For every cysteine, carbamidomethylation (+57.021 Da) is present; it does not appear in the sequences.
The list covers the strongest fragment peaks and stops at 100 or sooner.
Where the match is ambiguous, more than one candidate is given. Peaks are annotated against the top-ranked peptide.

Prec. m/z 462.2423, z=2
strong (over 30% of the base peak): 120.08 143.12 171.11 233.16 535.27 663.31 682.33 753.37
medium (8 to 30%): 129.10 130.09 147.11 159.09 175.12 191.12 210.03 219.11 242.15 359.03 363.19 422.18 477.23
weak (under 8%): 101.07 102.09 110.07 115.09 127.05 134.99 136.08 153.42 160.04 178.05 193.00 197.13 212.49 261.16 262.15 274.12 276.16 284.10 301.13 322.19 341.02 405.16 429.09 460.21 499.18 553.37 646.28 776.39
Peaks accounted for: {"y1 +R": 175.12, "y2 +S": 262.15, "y3 +C": 422.18, "y4 +I": 535.27, "y5 +F": 682.33, "y6 +A": 753.37, "b2 +GI": 171.11, "b3 +A": 242.15, "y3-NH3": 405.16, "a2": 143.12, "int(AF-CO)": 191.12, "int(AF)": 219.11, "int(FI-CO)": 233.16, "int(FI)": 261.16, "int(IC)": 274.12, "imm(F)": 120.08}
Interpretation: GIAFICSR
Probability: 99%
Other possibilities: none found
Modifications: only the fixed ones; Bond coverage: 6 of 7; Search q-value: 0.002; Neutral mass: 922.470 Da; Order not fixed by the main ion series: G1-I2

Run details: Peptides were produced with trypsin as the protease.